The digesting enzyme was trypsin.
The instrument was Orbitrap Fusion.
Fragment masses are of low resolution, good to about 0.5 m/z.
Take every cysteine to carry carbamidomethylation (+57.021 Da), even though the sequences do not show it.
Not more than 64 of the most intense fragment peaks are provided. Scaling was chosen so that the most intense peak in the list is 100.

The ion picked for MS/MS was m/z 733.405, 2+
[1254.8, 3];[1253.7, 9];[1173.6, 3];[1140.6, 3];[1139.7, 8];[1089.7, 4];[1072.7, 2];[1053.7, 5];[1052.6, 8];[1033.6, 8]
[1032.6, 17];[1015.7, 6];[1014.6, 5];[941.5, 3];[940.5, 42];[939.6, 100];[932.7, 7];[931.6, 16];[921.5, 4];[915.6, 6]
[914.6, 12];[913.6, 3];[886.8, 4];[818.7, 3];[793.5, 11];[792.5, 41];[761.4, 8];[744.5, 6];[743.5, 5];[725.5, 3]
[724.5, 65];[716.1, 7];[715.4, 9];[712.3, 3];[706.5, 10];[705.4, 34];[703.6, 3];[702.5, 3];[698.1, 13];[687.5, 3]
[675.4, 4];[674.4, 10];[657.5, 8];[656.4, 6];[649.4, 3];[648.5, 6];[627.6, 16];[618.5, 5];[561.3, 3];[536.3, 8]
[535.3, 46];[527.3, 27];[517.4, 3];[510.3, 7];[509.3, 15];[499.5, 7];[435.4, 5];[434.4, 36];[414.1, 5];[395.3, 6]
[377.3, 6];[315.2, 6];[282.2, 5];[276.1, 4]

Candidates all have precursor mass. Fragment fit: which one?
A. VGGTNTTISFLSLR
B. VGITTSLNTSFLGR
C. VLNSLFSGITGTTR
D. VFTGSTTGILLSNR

Option C, VLNSLFSGITGTTR.

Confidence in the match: 0.99
Matched peaks:
- 276.1: y2+
- 377.3: y3+
- 434.4: y4+
- 435.4: y4+ isotope
- 509.3: b5-H2O+
- 517.4: y5-H2O+
- 527.3: b5+
- 535.3: y5+
- 536.3: y5+ isotope
- 627.6: y12++
- 648.5: y6+
- 649.4: y6+ isotope
- 656.4: b6-H2O+
- 657.5: b6-NH3+
- 674.4: b6+
- 675.4: b6+ isotope
- 687.5: y7-H2O+
- 705.4: y7+
- 706.5: y7+ isotope
- 724.5: p-H2O++
- 743.5: b7-H2O+
- 744.5: b7-NH3+
- 761.4: b7+
- 792.5: y8+
- 793.5: y8+ isotope
- 913.6: b9-H2O+
- 914.6: b9-NH3+
- 915.6: b9-NH3+ isotope
- 921.5: y9-H2O+
- 931.6: b9+
- 932.7: b9+ isotope
- 939.6: y9+
- 940.5: y9+ isotope
- 1014.6: b10-H2O+
- 1032.6: b10+
- 1033.6: b10+ isotope
- 1052.6: y10+
- 1053.7: y10+ isotope
- 1072.7: b11-NH3+
- 1089.7: b11+
- 1139.7: y11+
- 1140.6: y11+ isotope
- 1173.6: b12-NH3+
- 1253.7: y12+
- 1254.8: y12+ isotope